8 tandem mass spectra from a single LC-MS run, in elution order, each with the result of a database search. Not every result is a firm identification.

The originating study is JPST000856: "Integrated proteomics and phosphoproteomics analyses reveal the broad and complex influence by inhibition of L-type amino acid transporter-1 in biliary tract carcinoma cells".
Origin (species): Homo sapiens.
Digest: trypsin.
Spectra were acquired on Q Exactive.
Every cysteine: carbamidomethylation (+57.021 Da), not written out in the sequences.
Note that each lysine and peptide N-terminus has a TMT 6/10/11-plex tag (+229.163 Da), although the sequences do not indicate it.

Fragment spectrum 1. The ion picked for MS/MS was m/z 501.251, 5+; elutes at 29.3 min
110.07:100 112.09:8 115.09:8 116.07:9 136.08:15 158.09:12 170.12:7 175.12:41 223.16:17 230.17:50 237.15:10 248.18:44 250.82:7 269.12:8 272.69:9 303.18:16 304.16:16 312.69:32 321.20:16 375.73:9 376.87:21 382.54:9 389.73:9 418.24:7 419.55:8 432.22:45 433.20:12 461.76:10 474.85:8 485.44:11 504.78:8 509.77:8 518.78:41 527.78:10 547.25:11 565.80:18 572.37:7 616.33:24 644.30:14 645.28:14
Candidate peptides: {"RSVS[+79.9663]HGSNHTQKPDEQR via the M+1 peak": "90%"}
Explained peaks: 110.07 is imm H, 112.09 is imm R-NH3, 158.09 is y1-NH3, 175.12 is y1, 230.17 is tag ion, 237.15 is b2^2, 303.18 is y2, 321.20 is b4-H3PO4^2, 389.73 is b5-H3PO4^2, 418.24 is b6-H3PO4^2, 432.22 is y3, 461.76 is b7-H3PO4^2, 518.78 is b8-H3PO4^2, 547.25 is y4, 572.37 is b3, 644.30 is y5

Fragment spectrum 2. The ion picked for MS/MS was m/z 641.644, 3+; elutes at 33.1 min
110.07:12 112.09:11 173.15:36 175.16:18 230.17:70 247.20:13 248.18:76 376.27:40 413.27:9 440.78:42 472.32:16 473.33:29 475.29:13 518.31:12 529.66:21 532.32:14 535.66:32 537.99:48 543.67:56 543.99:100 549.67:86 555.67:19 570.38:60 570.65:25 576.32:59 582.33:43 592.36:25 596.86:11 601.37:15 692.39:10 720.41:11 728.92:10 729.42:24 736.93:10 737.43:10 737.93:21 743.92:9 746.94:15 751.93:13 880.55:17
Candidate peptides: {"S[+79.9663]RS[+79.9663]RS[+79.9663]PGRPPK": "95%"}
Explained peaks: 112.09 is imm R-NH3, 230.17 is tag ion, 376.27 is y1, 440.78 is y6^2, 473.33 is y2, 475.29 is y7-H3PO4^2, 570.38 is y3, 880.55 is y6

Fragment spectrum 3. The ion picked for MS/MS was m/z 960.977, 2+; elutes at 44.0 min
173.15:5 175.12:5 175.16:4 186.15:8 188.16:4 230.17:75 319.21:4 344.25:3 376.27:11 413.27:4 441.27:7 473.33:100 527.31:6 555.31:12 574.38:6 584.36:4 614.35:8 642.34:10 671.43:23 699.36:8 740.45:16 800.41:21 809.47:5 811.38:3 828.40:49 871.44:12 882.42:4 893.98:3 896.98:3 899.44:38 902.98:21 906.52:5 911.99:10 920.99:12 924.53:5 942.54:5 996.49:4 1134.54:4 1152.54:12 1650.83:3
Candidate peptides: {"PNNSGEAPSS[+79.9663]PTPK": "90%", "PNNSGEAPS[+79.9663]SPTPK": "5%"}
Explained peaks (top candidate): 230.17 is tag ion, 376.27 is y1, 413.27 is a2, 441.27 is b2, 473.33 is y2, 527.31 is a3, 555.31 is b3, 574.38 is y3, 614.35 is a4, 642.34 is b4, 671.43 is y4, 699.36 is b5, 740.45 is y5-H3PO4, 800.41 is a6, 811.38 is b6-NH3, 828.40 is b6, 871.44 is a7, 882.42 is b7-NH3, 899.44 is b7, 911.99 is parent-H3PO4^2, 924.53 is y7-H3PO4, 996.49 is b8, 1152.54 is b10-H3PO4

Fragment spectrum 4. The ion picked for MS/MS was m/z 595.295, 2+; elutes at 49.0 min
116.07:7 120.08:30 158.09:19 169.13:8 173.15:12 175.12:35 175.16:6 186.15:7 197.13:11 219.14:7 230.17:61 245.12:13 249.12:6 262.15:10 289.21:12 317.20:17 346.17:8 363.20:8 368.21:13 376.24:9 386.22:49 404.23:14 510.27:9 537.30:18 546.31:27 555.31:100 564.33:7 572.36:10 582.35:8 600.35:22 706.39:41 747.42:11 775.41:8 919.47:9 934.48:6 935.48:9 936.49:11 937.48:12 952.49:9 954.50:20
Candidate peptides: {"SS[+79.9663]PVFTSR": "99%"}
Explained peaks: 120.08 is imm F, 158.09 is y1-NH3, 169.13 is internal PV-CO, 175.12 is y1, 197.13 is internal PV, 230.17 is tag ion, 245.12 is y2-NH3, 249.12 is internal FT, 262.15 is y2, 289.21 is a1, 317.20 is b1, 346.17 is y3-NH3, 363.20 is y3, 386.22 is b2-H3PO4, 510.27 is y4, 546.31 is parent-H3PO4^2, 582.35 is b4-H3PO4, 706.39 is y6, 775.41 is y7-H3PO4

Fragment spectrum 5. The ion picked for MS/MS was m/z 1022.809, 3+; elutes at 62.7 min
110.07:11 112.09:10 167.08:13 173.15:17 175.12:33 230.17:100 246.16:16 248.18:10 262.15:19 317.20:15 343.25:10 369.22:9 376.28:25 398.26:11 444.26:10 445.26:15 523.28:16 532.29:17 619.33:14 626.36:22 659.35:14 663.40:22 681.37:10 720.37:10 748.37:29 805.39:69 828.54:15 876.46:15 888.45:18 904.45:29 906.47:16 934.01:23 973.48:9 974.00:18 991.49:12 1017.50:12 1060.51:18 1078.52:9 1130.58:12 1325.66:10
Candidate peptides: {"SQSSEGVSSLSSSPSNSLETQSQS[+79.9663]LSR via the M+1 peak": "80%", "SQSSEGVSSLSSSPSNSLETQSQSLS[+79.9663]R via the M+1 peak": "10%", "SQSSEGVSSLSSSPSNSLETQS[+79.9663]QSLSR via the M+1 peak": "5%"}
Explained peaks (top candidate): 112.09 is imm R-NH3, 175.12 is y1, 230.17 is tag ion, 262.15 is y2, 317.20 is b1, 444.26 is y4-H3PO4, 445.26 is b2, 532.29 is b3, 619.33 is b4, 659.35 is y6-H3PO4, 720.37 is a5, 748.37 is b5, 805.39 is b6, 876.46 is a7, 888.45 is y8-H3PO4, 904.45 is b7, 973.48 is b8-H2O, 991.49 is b8, 1017.50 is y9-H3PO4, 1060.51 is b9-H2O, 1078.52 is b9, 1130.58 is y10-H3PO4

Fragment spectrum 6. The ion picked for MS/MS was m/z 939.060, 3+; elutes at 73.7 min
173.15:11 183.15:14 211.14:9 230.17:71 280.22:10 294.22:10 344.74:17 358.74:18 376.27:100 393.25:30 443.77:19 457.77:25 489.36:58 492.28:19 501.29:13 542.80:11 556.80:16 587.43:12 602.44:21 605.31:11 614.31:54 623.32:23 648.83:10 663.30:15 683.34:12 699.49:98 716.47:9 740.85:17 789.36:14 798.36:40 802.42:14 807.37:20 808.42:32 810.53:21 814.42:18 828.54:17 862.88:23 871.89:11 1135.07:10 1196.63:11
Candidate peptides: {"KES[+79.9663]ES[+79.9663]EDS[+79.9663]S[+79.9663]DDEPLIK": "98%"}
Explained peaks: 183.15 is internal PL-CO, 211.14 is internal PL, 230.17 is tag ion, 294.22 is b1^2, 358.74 is b2^2, 376.27 is y1, 393.25 is b3-H3PO4^2, 457.77 is b4-H3PO4^2, 489.36 is y2, 587.43 is b1, 602.44 is y3, 663.30 is b7-H3PO4^2, 699.49 is y4, 716.47 is b2, 810.53 is y5-H2O, 828.54 is y5

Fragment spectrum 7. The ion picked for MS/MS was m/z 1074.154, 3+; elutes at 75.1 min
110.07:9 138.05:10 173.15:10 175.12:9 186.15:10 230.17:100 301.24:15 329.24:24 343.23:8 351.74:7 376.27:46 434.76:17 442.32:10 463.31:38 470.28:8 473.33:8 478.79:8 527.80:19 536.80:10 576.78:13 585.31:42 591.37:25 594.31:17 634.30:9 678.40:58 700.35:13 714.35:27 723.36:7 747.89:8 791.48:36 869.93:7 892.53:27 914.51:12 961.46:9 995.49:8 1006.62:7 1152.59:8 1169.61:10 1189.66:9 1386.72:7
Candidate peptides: {"VLSRNS[+79.9663]ADDEELT[+79.9663]NDS[+79.9663]LTLSQSK": "80%", "VLS[+79.9663]RNSADDEELT[+79.9663]NDS[+79.9663]LTLSQSK": "15%"}
Explained peaks (top candidate): 230.17 is tag ion, 301.24 is a1, 329.24 is b1, 343.23 is b4^2, 376.27 is y1, 434.76 is b6-H3PO4^2, 442.32 is b2, 463.31 is y2, 470.28 is b7-H3PO4^2, 527.80 is b8-H3PO4^2, 576.78 is b8^2, 585.31 is b9-H3PO4^2, 591.37 is y3, 634.30 is b9^2, 678.40 is y4, 714.35 is b11-H3PO4^2, 791.48 is y5, 892.53 is y6, 1169.61 is b9-H3PO4, 1189.66 is y9-H3PO4

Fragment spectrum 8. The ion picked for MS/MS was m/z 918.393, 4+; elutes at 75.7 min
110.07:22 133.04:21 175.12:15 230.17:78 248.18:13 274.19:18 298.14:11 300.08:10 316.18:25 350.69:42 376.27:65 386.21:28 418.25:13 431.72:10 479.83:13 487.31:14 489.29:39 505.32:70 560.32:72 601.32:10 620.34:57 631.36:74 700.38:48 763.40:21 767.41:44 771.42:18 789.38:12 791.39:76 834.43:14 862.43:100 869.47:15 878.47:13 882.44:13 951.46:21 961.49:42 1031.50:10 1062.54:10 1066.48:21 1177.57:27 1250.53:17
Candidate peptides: {"AGQDMGLEHGFEKPLDSAM[+15.9949]S[+79.9663]AEEDT[+79.9663]DVR via the M+1 peak": "15%", "AGQDMGLEHGFEKPLDS[+79.9663]AM[+15.9949]SAEEDT[+79.9663]DVR via the M+1 peak": "15%", "AGQDMGLEHGFEKPLDS[+79.9663]AM[+15.9949]S[+79.9663]AEEDTDVR via the M+1 peak": "5%"}
Explained peaks (top candidate): 110.07 is imm H, 175.12 is y1, 230.17 is tag ion, 274.19 is y2, 601.32 is b4, 789.38 is b6, 1031.50 is b8